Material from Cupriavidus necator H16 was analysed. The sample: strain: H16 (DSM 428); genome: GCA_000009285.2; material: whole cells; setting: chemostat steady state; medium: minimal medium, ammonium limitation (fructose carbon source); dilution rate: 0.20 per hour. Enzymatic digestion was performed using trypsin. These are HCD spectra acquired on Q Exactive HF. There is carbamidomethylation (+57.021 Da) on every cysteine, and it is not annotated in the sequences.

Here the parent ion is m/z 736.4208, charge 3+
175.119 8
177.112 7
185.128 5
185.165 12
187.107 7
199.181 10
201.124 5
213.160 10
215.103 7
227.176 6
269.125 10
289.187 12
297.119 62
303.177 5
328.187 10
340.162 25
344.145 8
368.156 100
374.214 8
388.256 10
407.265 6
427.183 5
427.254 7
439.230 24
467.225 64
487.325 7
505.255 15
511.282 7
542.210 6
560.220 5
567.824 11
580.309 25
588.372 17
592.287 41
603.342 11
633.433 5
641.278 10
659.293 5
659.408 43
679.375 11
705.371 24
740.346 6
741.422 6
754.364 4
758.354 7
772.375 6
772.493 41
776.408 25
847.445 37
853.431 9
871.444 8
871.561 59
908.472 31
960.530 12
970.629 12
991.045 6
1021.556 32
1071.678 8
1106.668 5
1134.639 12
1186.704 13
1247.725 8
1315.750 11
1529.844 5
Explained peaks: 175.119 is y1; 199.181 is a2; 227.176 is b2; 303.177 is y2; 344.145 is LDD internal; 374.214 is y3; 407.265 is PPLV internal; 505.255 is y4; 592.287 is y5; 633.433 is b6; 705.371 is y6; 776.408 is y7; 847.445 is y8; 960.530 is y9; 991.045 is y19(2+); 1134.639 is b11; 1247.725 is b12
Top hit: LLPPLVTGLDDIIAALSMAQR (confidence 99%)
Modified residues: none
Formula: C99H171N25O29S
Calculated monoisotopic mass: 2206.2395 Da
Precursor error: +0.5 ppm
Intensity explained: 23%
Backbone bonds with an ion: 12 of 20
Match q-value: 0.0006
Protein match: Putative Flp pilus-assembly TadG-like N-terminal domain-containing protein (H16_A0978, Q0KD00)
Taxon: Cupriavidus necator
Residues the ladder does not order: P3-V6, T7-D11